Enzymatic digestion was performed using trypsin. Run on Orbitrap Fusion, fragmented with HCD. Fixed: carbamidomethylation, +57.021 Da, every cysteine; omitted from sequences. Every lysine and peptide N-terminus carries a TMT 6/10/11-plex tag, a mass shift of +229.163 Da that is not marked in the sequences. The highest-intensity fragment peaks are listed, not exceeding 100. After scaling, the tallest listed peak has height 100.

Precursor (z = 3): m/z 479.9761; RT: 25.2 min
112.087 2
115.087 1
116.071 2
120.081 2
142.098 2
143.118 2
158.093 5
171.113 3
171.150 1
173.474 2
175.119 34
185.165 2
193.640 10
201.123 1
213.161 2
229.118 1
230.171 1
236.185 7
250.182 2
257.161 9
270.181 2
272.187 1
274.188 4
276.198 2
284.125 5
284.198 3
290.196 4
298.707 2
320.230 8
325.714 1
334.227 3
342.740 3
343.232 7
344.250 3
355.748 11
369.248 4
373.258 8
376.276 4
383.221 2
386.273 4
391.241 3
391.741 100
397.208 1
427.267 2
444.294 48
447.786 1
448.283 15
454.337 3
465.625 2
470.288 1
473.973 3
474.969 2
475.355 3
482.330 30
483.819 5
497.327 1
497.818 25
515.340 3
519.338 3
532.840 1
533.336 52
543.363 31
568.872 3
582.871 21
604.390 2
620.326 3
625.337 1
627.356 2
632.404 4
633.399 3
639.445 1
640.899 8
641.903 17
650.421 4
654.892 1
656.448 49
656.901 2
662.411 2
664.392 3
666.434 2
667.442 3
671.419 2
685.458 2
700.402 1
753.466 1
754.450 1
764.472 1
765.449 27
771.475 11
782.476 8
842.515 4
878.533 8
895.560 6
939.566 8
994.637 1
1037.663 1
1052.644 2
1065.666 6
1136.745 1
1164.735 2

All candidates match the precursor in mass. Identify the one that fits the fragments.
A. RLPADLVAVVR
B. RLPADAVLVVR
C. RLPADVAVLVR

Option A: RLPADLVAVVR.

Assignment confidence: secure
Peak identities: b5++ = 391.741, b8++ = 533.336, y6 = 656.448, y4 = 444.294, y1 = 175.119, y5 = 543.363, b2-NH3 = 482.330, b5-NH3 = 765.449, b7++ = 497.818, b9++ = 582.871, b6++ = 448.283, y7 = 771.475, b1++ = 193.640, y2-NH3 = 257.161, b6-NH3 = 878.533, b5 = 782.476, y3 = 373.258, y9 = 939.566, b8 = 1065.666, b6 = 895.560, internal PAD = 284.125, y1-NH3 = 158.093, b10++ = 632.404, b4-NH3 = 650.421, b3-NH3++ = 290.196, b1 = 386.273, y8 = 842.515, y2 = 274.188, b4++ = 334.227, precursor-H2O+++ = 473.973, internal VA = 171.113, b4 = 667.442, internal LVA = 284.198, y4-NH3 = 427.267, b2++ = 250.182, imm(R-NH3) = 112.087, internal VAV = 270.181, internal LV-CO = 185.165, b3++ = 298.707, y10 = 1052.644, internal VA-CO = 143.118, b9 = 1164.735, internal LV = 213.161, b4-NH3++ = 325.714, internal LPAD = 397.208, y7-H2O = 753.466, internal DL-CO = 201.123, b7 = 994.637, cleaved tag = 230.171, y5++ = 272.187, y7-NH3 = 754.450, a9 = 1136.745, y9++ = 470.288, internal DL = 229.118